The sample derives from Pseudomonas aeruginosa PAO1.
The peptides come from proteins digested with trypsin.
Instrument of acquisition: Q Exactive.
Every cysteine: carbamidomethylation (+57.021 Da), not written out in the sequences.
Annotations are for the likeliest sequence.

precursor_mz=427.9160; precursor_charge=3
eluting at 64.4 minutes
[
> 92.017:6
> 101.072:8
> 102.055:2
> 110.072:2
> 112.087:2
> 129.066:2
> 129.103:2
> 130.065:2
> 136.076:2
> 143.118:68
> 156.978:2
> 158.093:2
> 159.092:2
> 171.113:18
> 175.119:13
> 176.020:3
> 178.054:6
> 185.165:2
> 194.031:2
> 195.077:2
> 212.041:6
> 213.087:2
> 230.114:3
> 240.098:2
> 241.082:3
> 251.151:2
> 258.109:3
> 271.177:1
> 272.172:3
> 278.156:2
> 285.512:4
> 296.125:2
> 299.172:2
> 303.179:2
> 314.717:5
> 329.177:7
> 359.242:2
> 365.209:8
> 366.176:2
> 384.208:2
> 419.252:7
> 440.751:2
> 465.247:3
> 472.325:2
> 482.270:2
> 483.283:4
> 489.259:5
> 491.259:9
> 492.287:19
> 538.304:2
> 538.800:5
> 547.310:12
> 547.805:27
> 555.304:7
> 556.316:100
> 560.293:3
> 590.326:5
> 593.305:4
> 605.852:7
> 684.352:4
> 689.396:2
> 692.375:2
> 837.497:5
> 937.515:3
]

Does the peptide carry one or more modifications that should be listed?
None.

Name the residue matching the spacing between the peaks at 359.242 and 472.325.
The interval measures 113.083 and matches leucine or isoleucine (L/I), residue mass 113.084.

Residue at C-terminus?
It is arginine (R).

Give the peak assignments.
* 175.119 = y_1 +R
* 359.242 = y_3 +AL
* 472.325 = y_4 +L
* 314.717 = y_5²⁺ +R
* 492.287 = y_8²⁺ +EPE
* 556.316 = y_9²⁺ +Q
* 605.852 = y_10²⁺ +V
* 171.113 = b_2 +AV
* 299.172 = b_3 +Q
* 158.093 = y_1-NH3
* 837.497 = y_7-NH3
* 419.252 = y_7-NH3²⁺
* 483.283 = y_8-H2O²⁺
* 547.310 = y_9-H2O²⁺
* 547.805 = y_9-NH3²⁺
* 489.259 = b_9-NH3²⁺
* 143.118 = a_2
* 271.177 = a_3
* 230.114 = int(QE-CO)
* 240.098 = int(QE-H2O)
* 258.109 = int(QE)
* 101.072 = immonium Q
* 102.055 = immonium E
* 112.087 = immonium R-NH3

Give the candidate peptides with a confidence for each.
AVQEPERLALR (high, 99%)
Further peaks fit a co-eluting peptide: HIDVQVVSQTR (3+), giving b_2 251.151, b_3 366.176, b_4 465.247, y_4 491.259, y_5 590.326, b_5 593.305, y_6 689.396, b_6 692.375